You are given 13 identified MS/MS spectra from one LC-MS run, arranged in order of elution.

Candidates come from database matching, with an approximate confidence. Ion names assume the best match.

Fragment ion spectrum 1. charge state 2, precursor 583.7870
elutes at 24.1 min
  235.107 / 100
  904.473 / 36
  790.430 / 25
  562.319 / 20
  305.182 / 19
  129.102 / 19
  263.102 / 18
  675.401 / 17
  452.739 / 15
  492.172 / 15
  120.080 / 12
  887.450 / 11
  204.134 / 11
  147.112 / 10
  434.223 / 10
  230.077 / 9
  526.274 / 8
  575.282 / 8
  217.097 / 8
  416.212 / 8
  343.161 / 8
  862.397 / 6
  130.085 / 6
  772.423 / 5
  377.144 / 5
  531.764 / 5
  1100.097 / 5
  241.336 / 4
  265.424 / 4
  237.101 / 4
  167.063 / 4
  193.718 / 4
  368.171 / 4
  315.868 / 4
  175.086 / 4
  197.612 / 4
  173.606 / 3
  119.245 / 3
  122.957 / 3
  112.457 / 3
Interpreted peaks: y1+ (147.112) | y2+ (204.134) | y3+ (305.182) | y4+ (434.223) | y5+ (562.319) | y6+ (675.401) | y7+ (790.430) | y8+ (904.473) | y8++ (452.739) | y9++ (526.274) | b2+ (263.102) | b3+ (377.144) | b4+ (492.172) | b7+ (862.397) | y1-H2O+ (129.102) | y1-NH3+ (130.085) | y4-H2O+ (416.212) | y7-H2O+ (772.423) | y8-NH3+ (887.450) | a2+ (235.107) | internal-ND (230.077) | internal-NDI (343.161) | immonium F (120.080)
Peptide call: DFNDIKETGK
Certainty: very strong
Protein match: Hypothetical lipoprotein (Fjoh_2300, A5FHJ6)
Location: 94-103
Protein's organism: Flavobacterium johnsoniae

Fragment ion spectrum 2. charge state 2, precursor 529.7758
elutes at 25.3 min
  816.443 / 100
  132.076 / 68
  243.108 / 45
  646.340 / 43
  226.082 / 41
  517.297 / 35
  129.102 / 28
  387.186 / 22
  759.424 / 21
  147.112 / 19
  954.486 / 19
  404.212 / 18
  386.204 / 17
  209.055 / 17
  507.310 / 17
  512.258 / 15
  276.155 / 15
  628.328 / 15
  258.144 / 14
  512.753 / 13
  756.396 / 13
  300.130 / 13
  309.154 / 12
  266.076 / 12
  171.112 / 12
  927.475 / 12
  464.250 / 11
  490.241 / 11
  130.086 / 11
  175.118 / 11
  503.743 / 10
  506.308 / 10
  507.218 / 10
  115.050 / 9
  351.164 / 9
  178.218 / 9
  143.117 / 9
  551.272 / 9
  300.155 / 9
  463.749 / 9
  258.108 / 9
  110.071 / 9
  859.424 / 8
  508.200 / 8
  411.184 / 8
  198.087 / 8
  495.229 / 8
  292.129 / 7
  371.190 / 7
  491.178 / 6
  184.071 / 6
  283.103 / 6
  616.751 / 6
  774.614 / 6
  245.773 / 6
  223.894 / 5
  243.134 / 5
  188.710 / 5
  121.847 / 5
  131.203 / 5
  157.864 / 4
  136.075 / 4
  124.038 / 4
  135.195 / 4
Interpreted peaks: y1+ (147.112) | y2+ (276.155) | y3+ (404.212) | y4+ (517.297) | y5+ (646.340) | y6+ (759.424) | y7+ (816.443) | b2+ (243.108) | b3+ (300.130) | y1-H2O+ (129.102) | y1-NH3+ (130.086) | y2-H2O+ (258.144) | y3-H2O+ (386.204) | y3-NH3+ (387.186) | y5-H2O+ (628.328) | y8-NH3+ (927.475) | y8-H2O++ (463.749) | b2-NH3+ (226.082) | b3-NH3+ (283.103) | internal-GL-CO (143.117) | internal-GL (171.112) | internal-LE (243.134) | internal-QE (258.108) | internal-GLE (300.155) | internal-EIQ (371.190)
Peptide call: NQGLEIQEK
Certainty: very strong
Protein match: Peptidase subfamily M23B-like protein (Fjoh_1067, A5FL26)
Location: 153-161
Protein's organism: Flavobacterium johnsoniae

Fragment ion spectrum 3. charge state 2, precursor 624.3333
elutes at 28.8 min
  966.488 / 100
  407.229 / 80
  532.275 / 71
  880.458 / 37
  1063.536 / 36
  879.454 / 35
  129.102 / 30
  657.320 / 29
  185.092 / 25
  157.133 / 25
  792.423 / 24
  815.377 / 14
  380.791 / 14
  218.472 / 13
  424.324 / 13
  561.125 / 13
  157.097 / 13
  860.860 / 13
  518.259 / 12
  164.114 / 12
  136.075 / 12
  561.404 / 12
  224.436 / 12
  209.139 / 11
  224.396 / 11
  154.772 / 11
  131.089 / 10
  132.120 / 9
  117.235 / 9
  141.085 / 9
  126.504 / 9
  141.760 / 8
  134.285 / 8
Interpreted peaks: y3+ (407.229) | y7+ (792.423) | y8+ (879.454) | y9+ (966.488) | y10+ (1063.536) | y10++ (532.275) | y1-H2O+ (129.102) | y4-NH3+ (518.259) | a2+ (157.133) | internal-PS-CO (157.097) | internal-PS (185.092) | immonium Y (136.075) | y8+ isotope (880.458)
Peptide call: LAPSSSGLQPYK
Certainty: strong
Protein match: Nitroreductase (Fjoh_4487, A5FBD8)
Location: 35-46
Protein's organism: Flavobacterium johnsoniae

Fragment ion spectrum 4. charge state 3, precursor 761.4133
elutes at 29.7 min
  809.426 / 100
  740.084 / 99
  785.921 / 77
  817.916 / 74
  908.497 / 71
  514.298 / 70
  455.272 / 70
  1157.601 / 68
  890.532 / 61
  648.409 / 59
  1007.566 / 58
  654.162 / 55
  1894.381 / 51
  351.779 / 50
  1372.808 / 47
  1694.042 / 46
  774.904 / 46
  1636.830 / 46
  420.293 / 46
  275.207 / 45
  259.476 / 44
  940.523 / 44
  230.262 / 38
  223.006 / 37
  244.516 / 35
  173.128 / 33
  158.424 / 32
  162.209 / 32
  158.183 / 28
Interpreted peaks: y2+ (275.207) | y5+ (648.409) | y7+ (890.532) | y8++ (514.298) | b4+ (455.272) | b7+ (809.426) | b8+ (908.497) | b9+ (1007.566) | b14++ (817.916) | y9-NH3+ (1157.601) | precursor-CH4SO+++ (740.084)
Peptide call: RQAVPQEVVTM[Oxidation]HIEPLYKK
Certainty: strong
Protein match: PAS/PAC sensor protein (Fjoh_2525, A5FGW8)
Location: 122-140
Protein's organism: Flavobacterium johnsoniae

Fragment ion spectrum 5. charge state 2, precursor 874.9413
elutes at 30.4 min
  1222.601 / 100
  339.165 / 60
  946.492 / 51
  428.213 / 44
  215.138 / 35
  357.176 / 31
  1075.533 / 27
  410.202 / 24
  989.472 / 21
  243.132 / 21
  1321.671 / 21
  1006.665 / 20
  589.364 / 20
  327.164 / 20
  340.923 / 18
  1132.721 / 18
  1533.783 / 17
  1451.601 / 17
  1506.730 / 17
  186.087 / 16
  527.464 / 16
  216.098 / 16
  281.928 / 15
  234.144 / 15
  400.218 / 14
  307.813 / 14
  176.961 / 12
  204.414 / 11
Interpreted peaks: y2+ (234.144) | y5+ (589.364) | y9+ (946.492) | y10+ (1075.533) | y11+ (1222.601) | y12+ (1321.671) | b2+ (243.132) | b3+ (357.176) | b4+ (428.213) | b3-H2O+ (339.165) | b4-H2O+ (410.202) | a2+ (215.138) | a4+ (400.218) | internal-NA (186.087)
Peptide call: EINAVFEGNADNKLSK
Certainty: very strong
Protein match: Hypothetical lipoprotein (Fjoh_4967, A5FA05)
Location: 110-125
Protein's organism: Flavobacterium johnsoniae

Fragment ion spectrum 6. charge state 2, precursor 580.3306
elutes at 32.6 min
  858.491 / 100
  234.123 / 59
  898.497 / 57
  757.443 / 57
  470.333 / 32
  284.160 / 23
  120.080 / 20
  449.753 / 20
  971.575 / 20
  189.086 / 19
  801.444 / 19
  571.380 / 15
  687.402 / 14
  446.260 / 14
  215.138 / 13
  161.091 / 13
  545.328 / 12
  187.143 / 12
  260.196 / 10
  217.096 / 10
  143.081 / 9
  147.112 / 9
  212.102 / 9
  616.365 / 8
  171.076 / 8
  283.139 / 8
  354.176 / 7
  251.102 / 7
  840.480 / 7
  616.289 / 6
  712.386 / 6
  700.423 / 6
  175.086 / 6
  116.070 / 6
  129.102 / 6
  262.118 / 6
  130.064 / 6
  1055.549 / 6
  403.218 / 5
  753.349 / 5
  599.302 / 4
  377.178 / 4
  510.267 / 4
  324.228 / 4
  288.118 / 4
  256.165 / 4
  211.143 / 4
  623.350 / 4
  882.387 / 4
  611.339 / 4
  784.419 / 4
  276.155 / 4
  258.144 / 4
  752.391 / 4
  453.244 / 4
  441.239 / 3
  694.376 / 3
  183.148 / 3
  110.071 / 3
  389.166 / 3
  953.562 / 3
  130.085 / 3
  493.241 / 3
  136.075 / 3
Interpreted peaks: y1+ (147.112) | y2+ (260.196) | y4+ (470.333) | y5+ (571.380) | y6+ (700.423) | y7+ (757.443) | y8+ (858.491) | y9+ (971.575) | b2+ (189.086) | b4+ (403.218) | y1-H2O+ (129.102) | y1-NH3+ (130.085) | y8-H2O+ (840.480) | y9-H2O+ (953.562) | b2-H2O+ (171.076) | b3-H2O+ (284.160) | a2+ (161.091) | internal-PI-CO (183.148) | internal-TI-CO (187.143) | internal-PI (211.143) | internal-TI (215.138) | internal-TGE (288.118) | internal-PIL (324.228) | internal-TGET (389.166)
Peptide call: STITGETPILK
Certainty: very strong
Protein match: Methionine--tRNA ligase (metG, A5FLM7)
Location: 177-187
Protein's organism: Flavobacterium johnsoniae
Further peaks fit a co-eluting peptide: NFPNAAVGIEK/2 at m/z 580.31, with b2+ (262.118) | y2+ (276.155) | y4+ (446.260) | y5+ (545.328) | y6+ (616.365) | y7+ (687.402) | y8+ (801.444) | y9+ (898.497)

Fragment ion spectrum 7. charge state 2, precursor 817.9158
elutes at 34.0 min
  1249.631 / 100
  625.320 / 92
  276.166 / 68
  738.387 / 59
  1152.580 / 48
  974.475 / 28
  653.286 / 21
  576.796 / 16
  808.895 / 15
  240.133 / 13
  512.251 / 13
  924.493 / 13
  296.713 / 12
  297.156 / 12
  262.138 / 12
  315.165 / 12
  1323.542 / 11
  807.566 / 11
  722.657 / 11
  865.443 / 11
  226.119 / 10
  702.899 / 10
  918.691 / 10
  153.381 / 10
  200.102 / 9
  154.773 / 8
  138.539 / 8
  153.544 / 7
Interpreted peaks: y2+ (276.166) | y6+ (738.387) | y8+ (924.493) | y10+ (1152.580) | y10++ (576.796) | y11+ (1249.631) | y11++ (625.320) | b4+ (315.165) | b3-H2O+ (240.133) | b4-H2O+ (297.156) | internal-GAP (226.119) | internal-PPMSV (512.251)
Peptide call: ASVGAPPMSVPHIDTR
Certainty: strong
Protein match: Probable malate:quinone oxidoreductase (mqo, A5FGX2)
Location: 294-309
Protein's organism: Flavobacterium johnsoniae

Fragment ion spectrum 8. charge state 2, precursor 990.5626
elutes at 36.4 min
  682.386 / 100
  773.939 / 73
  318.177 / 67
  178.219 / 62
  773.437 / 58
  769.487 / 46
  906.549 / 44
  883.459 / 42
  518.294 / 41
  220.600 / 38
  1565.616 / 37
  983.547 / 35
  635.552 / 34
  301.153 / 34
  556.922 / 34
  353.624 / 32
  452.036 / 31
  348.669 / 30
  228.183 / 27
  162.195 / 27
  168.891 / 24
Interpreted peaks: y3+ (318.177) | y5+ (518.294) | b7+ (769.487) | b8+ (906.549) | b13++ (682.386) | y3-NH3+ (301.153) | b15-H2O++ (773.437) | b15-H2O++ isotope (773.939)
Peptide call: RAITTILHGLTGEVTVNGK
Certainty: strong
Protein match: Copper-containing nitrite reductase (Fjoh_2418, A5FH74)
Location: 418-436
Protein's organism: Flavobacterium johnsoniae

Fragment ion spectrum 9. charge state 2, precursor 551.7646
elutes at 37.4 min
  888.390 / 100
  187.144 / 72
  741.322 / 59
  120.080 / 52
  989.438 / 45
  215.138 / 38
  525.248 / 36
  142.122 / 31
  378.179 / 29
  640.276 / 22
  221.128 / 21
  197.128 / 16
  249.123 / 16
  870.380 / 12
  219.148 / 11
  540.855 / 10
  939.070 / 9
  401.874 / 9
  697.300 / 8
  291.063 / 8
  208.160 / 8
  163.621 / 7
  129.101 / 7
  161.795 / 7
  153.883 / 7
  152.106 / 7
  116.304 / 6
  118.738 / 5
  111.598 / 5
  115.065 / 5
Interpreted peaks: y7+ (888.390) | y8+ (989.438) | b2+ (215.138) | y1-H2O+ (129.101) | b2-H2O+ (197.128) | a2+ (187.144)
Peptide call: ITVNYM[Oxidation]M[Oxidation]AK
Certainty: strong
Protein match: Tyrosine--tRNA ligase (tyrS, A5FMI1)
Location: 143-151
Protein's organism: Flavobacterium johnsoniae

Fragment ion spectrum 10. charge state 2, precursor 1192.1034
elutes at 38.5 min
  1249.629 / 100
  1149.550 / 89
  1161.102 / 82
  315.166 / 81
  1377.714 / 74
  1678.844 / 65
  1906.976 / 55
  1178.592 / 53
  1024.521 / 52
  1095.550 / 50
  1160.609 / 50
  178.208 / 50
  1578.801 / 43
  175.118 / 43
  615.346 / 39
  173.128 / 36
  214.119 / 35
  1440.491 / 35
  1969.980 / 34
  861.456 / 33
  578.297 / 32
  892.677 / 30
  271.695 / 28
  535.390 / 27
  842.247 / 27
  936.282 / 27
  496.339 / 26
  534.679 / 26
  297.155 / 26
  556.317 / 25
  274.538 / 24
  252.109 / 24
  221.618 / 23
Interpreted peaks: y1+ (175.118) | y5+ (556.317) | y8+ (861.456) | y9+ (1024.521) | y10+ (1095.550) | y19+ (1969.980) | b3+ (315.166) | y11-CH4SO+ (1178.592) | y12-CH4SO+ (1249.629) | y16-CH4SO+ (1678.844) | b3-H2O+ (297.155) | a2+ (173.128) | internal-VGG (214.119)
Peptide call: TVNVGGITAEKAM[Oxidation]AYGFTGPNLR
Certainty: strong
Protein match: NADH-quinone oxidoreductase subunit D (nuoD, A5FKI7)
Location: 220-242
Protein's organism: Flavobacterium johnsoniae

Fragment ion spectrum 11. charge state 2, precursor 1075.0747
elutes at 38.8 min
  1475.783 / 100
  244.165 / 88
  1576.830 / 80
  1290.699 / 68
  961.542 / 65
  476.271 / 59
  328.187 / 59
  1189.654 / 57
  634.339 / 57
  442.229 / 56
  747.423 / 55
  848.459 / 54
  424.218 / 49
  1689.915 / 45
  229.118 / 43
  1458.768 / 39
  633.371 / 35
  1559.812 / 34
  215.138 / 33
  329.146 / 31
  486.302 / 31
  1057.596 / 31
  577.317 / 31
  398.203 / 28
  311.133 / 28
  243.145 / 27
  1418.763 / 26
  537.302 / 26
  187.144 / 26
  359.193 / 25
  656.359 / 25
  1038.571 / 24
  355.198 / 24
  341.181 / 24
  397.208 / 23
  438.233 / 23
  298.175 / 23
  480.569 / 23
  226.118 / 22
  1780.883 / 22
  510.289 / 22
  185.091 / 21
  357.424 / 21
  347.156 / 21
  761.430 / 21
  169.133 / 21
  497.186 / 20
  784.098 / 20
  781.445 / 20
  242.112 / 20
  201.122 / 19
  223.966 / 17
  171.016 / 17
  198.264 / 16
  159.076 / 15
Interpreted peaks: y2+ (244.165) | y4+ (486.302) | y5+ (633.371) | y6+ (761.430) | y7+ (848.459) | y8+ (961.542) | y10+ (1189.654) | y11+ (1290.699) | y12+ (1418.763) | y13+ (1475.783) | y14+ (1576.830) | y15+ (1689.915) | b2+ (201.122) | b4+ (359.193) | y13-NH3+ (1458.768) | y14-NH3+ (1559.812) | b4-H2O+ (341.181) | b5-H2O+ (442.229) | b7-H2O+ (656.359) | internal-GT (159.076) | internal-TL-CO (187.144) | internal-TL (215.138) | internal-ID (229.118) | internal-NK (243.145) | internal-SGTT (347.156)
Peptide call: LSGTTLTGQTIDLSQFNKPK
Certainty: very strong
Protein match: Translation initiation factor IF-2 (infB, A5FJF9)
Location: 213-232
Protein's organism: Flavobacterium johnsoniae

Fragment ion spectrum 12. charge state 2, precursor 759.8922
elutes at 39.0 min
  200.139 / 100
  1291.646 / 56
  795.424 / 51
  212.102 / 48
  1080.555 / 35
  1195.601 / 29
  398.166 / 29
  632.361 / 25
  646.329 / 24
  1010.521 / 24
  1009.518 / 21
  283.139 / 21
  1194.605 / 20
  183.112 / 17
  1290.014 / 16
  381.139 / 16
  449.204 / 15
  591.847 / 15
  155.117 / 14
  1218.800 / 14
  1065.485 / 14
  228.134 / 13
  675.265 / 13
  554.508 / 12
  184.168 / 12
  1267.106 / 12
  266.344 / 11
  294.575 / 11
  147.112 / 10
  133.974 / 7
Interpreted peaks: y1+ (147.112) | y6+ (632.361) | y7+ (795.424) | y9+ (1009.518) | y10+ (1080.555) | y11+ (1194.605) | y12+ (1291.646) | y12++ (646.329) | b2+ (228.134) | a2+ (200.139) | internal-PN (212.102) | internal-PNA (283.139) | internal-PNAD (398.166) | internal-ADVY (449.204) | y9+ isotope (1010.521)
Peptide call: NLPNADVYAIDVSK
Certainty: very strong
Protein match: Release factor glutamine methyltransferase (prmC, A5F9R7)
Location: 137-150
Protein's organism: Flavobacterium johnsoniae

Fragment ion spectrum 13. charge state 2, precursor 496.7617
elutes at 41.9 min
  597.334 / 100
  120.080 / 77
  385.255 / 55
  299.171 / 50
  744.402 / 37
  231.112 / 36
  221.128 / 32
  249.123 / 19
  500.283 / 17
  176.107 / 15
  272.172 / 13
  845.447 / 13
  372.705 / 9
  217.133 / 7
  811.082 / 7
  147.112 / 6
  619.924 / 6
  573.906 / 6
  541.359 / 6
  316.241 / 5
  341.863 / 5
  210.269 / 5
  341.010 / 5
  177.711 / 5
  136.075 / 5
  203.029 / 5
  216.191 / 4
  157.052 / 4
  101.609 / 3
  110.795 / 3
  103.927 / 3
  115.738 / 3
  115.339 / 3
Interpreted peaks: y2+ (272.172) | y3+ (385.255) | y4+ (500.283) | y5+ (597.334) | y5++ (299.171) | y6+ (744.402) | y6++ (372.705) | y7+ (845.447) | b2+ (249.123) | b2-H2O+ (231.112) | a2+ (221.128) | immonium F (120.080)
Peptide call: FTFPDIPR
Certainty: very strong
Protein match: Pectate lyase superfamily protein domain-containing protein (Fjoh_4192, A5FC72)
Location: 313-320
Protein's organism: Flavobacterium johnsoniae

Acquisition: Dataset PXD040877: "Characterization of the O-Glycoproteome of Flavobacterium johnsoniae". organism=Flavobacterium johnsoniae UW101. Peptides were generated by digestion with trypsin. Acquired on Orbitrap Fusion Lumos.